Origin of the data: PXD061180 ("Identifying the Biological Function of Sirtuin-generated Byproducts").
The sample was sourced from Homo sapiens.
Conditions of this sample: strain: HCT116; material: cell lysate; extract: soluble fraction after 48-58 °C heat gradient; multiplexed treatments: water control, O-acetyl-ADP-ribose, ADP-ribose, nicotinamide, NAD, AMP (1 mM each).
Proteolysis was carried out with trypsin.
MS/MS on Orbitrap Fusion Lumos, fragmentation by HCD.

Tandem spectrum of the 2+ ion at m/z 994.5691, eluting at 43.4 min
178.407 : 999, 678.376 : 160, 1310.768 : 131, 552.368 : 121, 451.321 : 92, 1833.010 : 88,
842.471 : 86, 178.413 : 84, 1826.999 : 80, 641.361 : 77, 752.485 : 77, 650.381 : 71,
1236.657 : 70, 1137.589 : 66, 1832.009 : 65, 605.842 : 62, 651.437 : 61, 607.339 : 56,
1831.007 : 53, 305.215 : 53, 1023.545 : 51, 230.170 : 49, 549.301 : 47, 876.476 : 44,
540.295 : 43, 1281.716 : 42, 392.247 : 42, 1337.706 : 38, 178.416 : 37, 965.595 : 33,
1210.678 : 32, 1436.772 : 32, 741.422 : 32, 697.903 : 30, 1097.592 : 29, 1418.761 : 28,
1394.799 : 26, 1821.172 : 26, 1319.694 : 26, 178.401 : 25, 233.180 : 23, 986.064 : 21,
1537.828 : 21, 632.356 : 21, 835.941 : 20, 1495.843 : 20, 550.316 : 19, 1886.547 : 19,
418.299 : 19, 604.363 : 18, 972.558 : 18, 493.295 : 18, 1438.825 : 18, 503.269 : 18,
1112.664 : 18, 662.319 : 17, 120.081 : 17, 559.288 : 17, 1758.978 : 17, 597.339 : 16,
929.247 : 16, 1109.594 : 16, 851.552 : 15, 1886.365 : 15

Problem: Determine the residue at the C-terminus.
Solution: Lysine (K).

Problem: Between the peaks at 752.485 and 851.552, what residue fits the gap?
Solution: The separation is 99.067, consistent with valine (V) at residue mass 99.068.

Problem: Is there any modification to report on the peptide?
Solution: Yes, the peptide carries a TMTpro tag on the N-terminus and a TMTpro tag on K14.

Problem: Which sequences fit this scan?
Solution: {"(tmtpro)-STGGAPTFNVTVTK(tmtpro)": "99%"}

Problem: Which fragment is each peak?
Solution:
120.081 immonium F
305.215 whole tag
392.247 b1
451.321 y1
493.295 b2
550.316 b3
552.368 y2
559.288 int. PTFNV
607.339 b4
650.381 a5
651.437 y3
678.376 b5
752.485 y4
851.552 y5
876.476 b7
965.595 y6
986.064 precursor-NH3++
1023.545 b8
1109.594 a9
1112.664 y7
1137.589 b9
1236.657 b10
1310.768 y9
1319.694 b11-H2O
1337.706 b11
1418.761 b12-H2O
1436.772 b12
1438.825 y11
1495.843 y12
1537.828 b13

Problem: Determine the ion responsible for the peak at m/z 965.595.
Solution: Ion: y6. m/z: 965.595. Corresponds to the last 6 residues (NVTVTK), charge 1+.

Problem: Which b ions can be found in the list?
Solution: b1, b2, b3, b4, b5, b7, b8, b9, b10, b11, b12 and b13.

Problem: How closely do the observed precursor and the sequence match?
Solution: Error +0.1 ppm vs. calculated m/z 994.5690.